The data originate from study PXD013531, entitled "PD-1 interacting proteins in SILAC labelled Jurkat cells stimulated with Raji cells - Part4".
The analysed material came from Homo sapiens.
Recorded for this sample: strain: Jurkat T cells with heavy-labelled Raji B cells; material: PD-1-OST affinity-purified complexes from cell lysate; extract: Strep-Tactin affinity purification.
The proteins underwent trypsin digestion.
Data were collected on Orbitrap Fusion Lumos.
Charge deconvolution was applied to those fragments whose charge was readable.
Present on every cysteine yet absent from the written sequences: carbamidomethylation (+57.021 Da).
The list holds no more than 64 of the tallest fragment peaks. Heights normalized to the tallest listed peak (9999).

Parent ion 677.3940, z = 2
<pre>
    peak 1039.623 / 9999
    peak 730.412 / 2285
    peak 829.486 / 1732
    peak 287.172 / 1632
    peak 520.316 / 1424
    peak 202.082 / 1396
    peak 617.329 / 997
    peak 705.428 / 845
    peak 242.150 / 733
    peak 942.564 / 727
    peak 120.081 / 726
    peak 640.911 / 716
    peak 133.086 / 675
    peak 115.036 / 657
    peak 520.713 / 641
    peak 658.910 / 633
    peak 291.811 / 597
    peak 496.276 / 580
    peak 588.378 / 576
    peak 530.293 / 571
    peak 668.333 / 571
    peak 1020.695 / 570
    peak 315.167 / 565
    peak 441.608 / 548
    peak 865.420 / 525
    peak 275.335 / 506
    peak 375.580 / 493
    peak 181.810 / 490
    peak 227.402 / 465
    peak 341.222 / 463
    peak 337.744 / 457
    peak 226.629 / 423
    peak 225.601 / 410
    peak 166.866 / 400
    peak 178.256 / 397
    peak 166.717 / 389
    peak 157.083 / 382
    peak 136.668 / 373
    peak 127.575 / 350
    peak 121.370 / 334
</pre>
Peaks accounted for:
ion	m/z
y(4)	530.293
y(5)	617.329
y(6)	730.412
y(7)	829.486
y(8)	942.564
y(9)	1039.623
y(9)++	520.316
b(3)	202.082
b(4)	315.167
a(4)	287.172
Proposed peptides:
1. SGGLPLVLSMLTR[+10.0083]	near certain, 99%
Mods: a heavy SILAC label on R13
Formula: C53[13C]6H106N12[15N]4O17S
Monoisotopic mass: 1352.7725 Da
Bond coverage: 7 of 12
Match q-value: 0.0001
Species: Homo sapiens
Observed mass: 1352.773 Da
Order not shown by the fragments: S1-G3, M10-R13